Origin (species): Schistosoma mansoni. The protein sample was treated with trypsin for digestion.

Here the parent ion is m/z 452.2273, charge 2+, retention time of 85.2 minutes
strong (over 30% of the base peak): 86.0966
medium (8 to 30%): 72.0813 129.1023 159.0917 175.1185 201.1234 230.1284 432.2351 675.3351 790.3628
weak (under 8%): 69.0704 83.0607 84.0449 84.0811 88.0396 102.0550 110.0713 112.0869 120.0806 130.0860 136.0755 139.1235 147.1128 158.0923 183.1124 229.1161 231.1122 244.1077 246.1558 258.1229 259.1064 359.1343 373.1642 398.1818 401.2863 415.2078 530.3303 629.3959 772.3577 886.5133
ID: IDGWWAR
Confidence: very strong, 99%
Mods: none; Molecular formula: C43H58N12O10; Calculated monoisotopic mass: 902.4399 Da; Matched intensity: 69%; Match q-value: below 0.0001
Identified fragments:
  86.10 Imm-L/I
  88.04 Imm-D
  112.09 Imm-R-NH3
  158.09 y1-NH3
  159.09 Imm-W
  175.12 y1
  201.12 a2
  229.12 b2
  230.13 internal WA-CO
  244.11 internal GW
  246.16 y2
  258.12 internal WA
  359.13 internal DGW
  373.16 internal WW
  415.21 y3-NH3
  432.24 y3
  675.34 y5
  772.36 y6-H2O
  790.36 y6